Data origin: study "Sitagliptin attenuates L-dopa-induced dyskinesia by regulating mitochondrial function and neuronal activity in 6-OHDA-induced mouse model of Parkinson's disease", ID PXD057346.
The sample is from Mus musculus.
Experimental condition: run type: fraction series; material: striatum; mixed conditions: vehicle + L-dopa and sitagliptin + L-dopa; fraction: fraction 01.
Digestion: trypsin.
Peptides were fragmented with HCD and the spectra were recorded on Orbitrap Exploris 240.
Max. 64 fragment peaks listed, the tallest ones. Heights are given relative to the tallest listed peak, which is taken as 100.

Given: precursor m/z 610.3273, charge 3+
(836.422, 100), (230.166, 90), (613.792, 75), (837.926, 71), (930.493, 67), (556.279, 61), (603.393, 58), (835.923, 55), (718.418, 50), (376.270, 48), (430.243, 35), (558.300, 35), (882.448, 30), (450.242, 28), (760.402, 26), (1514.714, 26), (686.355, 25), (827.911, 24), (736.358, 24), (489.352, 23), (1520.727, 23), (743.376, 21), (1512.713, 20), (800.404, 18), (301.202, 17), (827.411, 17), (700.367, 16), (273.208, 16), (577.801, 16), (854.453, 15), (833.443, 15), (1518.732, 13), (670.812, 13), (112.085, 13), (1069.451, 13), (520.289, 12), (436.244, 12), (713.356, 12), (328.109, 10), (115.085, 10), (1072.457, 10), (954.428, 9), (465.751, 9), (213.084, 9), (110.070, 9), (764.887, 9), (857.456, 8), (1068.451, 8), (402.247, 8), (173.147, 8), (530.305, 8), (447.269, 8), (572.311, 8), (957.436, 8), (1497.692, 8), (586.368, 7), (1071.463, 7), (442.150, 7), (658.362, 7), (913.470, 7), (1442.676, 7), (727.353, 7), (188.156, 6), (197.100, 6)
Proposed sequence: (tmt)-AEQQGRPDDNLK(tmt)
Certainty: confident, 99%
Other candidates: none close
Chemical formula: C71[13C]8H131N21[15N]2O26
Calculated mass: 1827.9845 Da
Mass error: -13.3 ppm
Bond coverage: 11 of 11
Order taken from the database: none
Annotated peaks: 112.09 is R-NH3 immonium | 213.08 is PD internal | 230.17 is whole tag | 273.21 is a1 | 301.20 is b1 | 328.11 is PDD internal | 376.27 is y1 | 402.25 is a2 | 430.24 is b2 | 442.15 is PDDN internal | 450.24 is b6++ | 465.75 is y6++ | 489.35 is y2 | 530.31 is a3 | 556.28 is b8++ | 558.30 is b3 | 572.31 is y8++ | 586.37 is y3-NH3 | 603.39 is y3 | 613.79 is b9++ | 658.36 is a4 | 670.81 is b10++ | 686.36 is b4 | 700.37 is y10++ | 718.42 is y4 | 727.35 is b11++ | 743.38 is b5 | 764.89 is y11++ | 833.44 is y5 | 882.45 is b6-NH3 | 913.47 is y6-NH3 | 930.49 is y6